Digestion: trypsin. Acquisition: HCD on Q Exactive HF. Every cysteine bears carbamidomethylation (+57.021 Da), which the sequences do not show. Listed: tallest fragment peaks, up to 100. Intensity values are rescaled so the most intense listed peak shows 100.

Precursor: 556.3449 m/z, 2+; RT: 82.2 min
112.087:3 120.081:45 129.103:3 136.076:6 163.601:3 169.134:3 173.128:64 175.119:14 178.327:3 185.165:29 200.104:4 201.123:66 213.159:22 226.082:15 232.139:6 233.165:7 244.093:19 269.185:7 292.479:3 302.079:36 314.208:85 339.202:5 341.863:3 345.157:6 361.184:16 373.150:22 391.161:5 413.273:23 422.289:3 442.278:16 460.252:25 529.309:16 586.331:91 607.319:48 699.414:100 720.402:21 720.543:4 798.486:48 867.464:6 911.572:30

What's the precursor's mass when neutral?
1110.675 Da; that is (m/z − 1.00728) times 2.

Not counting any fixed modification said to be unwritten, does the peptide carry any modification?
Nope.

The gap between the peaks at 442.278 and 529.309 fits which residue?
The match is serine (S): gap 87.031, residue mass 87.032.

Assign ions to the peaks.
175.119 (y1); 442.278 (y4); 529.309 (y5); 586.331 (y6); 699.414 (y7); 798.486 (y8); 911.572 (y9); 201.123 (b2); 314.208 (b3); 413.273 (b4); 173.128 (a2); 185.165 (internal-LV-28); 213.159 (internal-LV); 112.087 (immonium R-17)

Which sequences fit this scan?
SILVIGSGPIR, 0.99

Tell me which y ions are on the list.
y1, y4, y5, y6, y7, y8 and y9.

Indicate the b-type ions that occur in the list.
b2, b3 and b4.

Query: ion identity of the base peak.
The ion y7 gives the peak at m/z 699.414; it corresponds to the last 7 residues (IGSGPIR), charge 1+.

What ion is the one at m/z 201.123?
m/z 201.123 represents b2, namely the first 2 residues (SI), charge 1+.